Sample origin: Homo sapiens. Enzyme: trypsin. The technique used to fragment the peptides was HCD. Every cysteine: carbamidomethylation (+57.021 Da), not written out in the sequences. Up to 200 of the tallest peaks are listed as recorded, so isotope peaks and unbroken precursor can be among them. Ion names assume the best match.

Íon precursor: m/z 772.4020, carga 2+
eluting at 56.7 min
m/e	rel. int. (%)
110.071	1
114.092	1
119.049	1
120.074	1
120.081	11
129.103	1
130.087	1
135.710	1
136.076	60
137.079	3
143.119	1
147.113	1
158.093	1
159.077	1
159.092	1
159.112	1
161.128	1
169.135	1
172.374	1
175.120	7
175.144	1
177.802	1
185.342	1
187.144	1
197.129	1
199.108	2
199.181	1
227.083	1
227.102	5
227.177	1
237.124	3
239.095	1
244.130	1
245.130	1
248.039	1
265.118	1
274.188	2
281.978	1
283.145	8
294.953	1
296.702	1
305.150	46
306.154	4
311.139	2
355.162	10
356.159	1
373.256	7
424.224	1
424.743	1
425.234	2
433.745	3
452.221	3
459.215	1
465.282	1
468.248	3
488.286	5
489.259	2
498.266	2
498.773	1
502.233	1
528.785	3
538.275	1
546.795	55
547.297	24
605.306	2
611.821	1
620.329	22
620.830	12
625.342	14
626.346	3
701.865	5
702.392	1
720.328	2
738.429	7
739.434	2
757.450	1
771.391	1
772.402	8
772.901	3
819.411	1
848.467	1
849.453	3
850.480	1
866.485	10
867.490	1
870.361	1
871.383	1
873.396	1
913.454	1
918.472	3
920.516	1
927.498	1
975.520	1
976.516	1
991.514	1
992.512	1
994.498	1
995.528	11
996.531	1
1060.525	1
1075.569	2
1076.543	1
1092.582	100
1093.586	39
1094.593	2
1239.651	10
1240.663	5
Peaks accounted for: 175.120 (y1 +R) | 274.188 (y2 +V) | 373.256 (y3 +V) | 488.286 (y4 +D) | 625.342 (y5 +H) | 738.429 (y6 +I) | 866.485 (y7 +Q) | 433.745 (y7^2+) | 995.528 (y8 +E) | 498.266 (y8^2+) | 1092.582 (y9 +P) | 546.795 (y9^2+) | 1239.651 (y10 +F) | 620.329 (y10^2+) | 701.865 (y11^2+ +Y) | 305.150 (b2 +(+42.01)-VY) | 452.221 (b3 +F) | 158.093 (y1-NH3) | 848.467 (y7-H2O) | 849.453 (y7-NH3) | 424.743 (y7-H2O^2+) | 425.234 (y7-NH3^2+) | 489.259 (y8-H2O^2+) | 538.275 (y9-NH3^2+) | 611.821 (y10-NH3^2+) | 114.092 (a1) | 424.224 (a3) | 772.402 (parent^2+) | 199.108 (int(PE-CO)) | 227.102 (int(PE)) | 245.130 (int(FP)) | 283.145 (int(YF-CO)) | 311.139 (int(YF)) | 355.162 (int(PEQ)) | 468.248 (int(PEQI)) | 502.233 (int(FPEQ)) | 605.306 (int(PEQIH)) | 720.328 (int(PEQIHD)) | 110.071 (imm H) | 120.081 (imm F) | 136.076 (imm Y) | 137.079 (imm Y iso1) | 306.154 (b2 iso1) | 547.297 (y9^2+ iso1) | 620.830 (y10^2+ iso1) | 626.346 (y5 iso1) | 739.434 (y6 iso1) | 772.901 (parent^2+ iso1) | 867.490 (y7 iso1) | 996.531 (y8 iso1) | 1093.586 (y9 iso1) | 1094.593 (y9 iso2) | 1240.663 (y10 iso1)
Best candidate: (+42.01)-VYFPEQIHDVVR
Chance of being right: 99%
Elemental formula: C72H106N18O20; Matched intensity: 91%; Backbone bonds with an ion: 11 of 11; Protein match: Neutral cholesterol ester hydrolase 1 (NCEH1, Q6PIU2); Location: 153-164; Measured neutral mass: 1542.789 Da; Residues whose order the peaks leave open: none